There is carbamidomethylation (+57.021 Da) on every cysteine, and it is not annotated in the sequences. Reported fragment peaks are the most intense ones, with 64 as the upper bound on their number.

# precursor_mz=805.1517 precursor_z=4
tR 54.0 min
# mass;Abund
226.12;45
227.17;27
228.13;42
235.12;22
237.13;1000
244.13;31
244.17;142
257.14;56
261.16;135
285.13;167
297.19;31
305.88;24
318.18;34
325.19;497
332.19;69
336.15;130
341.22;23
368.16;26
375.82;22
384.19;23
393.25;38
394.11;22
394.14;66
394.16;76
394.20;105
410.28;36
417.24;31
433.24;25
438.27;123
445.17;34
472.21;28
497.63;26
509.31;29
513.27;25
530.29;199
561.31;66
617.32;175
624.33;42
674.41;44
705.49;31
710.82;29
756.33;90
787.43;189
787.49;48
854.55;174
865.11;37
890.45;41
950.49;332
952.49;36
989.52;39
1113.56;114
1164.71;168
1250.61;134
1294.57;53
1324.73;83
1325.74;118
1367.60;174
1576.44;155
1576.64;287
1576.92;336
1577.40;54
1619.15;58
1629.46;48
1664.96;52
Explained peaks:
261.16  y2 +NK
332.19  y3 +A
433.24  y4 +T
530.29  y5 +P
617.32  y6 +S
787.43  y8 +GL
950.49  y9 +Y
1113.56  y10 +Y
1250.61  y11 +H
237.13  b2 +VH
561.31  b5 +PNL
674.41  b6 +I
244.13  y2-NH3
513.27  y5-NH3
257.14  y5-NH3 2+
325.19  PNL internal
341.22  NLI internal
384.19  PTAN internal
438.27  PNLI internal
509.31  PNLIA internal
624.33  PNLIAD internal
Assignment: VHPNLIADQIEMNHNQLHYYGLSPTANK (90%)
Modifications: none
Molecular formula: C142H217N41O43S
Calculated monoisotopic mass: 3216.5775 Da
Precursor mass error: +0.1 ppm
Cleavages seen: 12 of 27
Precursor neutral mass: 3216.578 Da
Residues whose order the peaks leave open: V1-H2, P3-L5, A7-L17, G21-L22, N27-K28

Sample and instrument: Sample organism: Schistosoma mansoni. Experimental condition: material: esophageal fragment; time: adult, 45 days after mouse infection. enzyme=trypsin.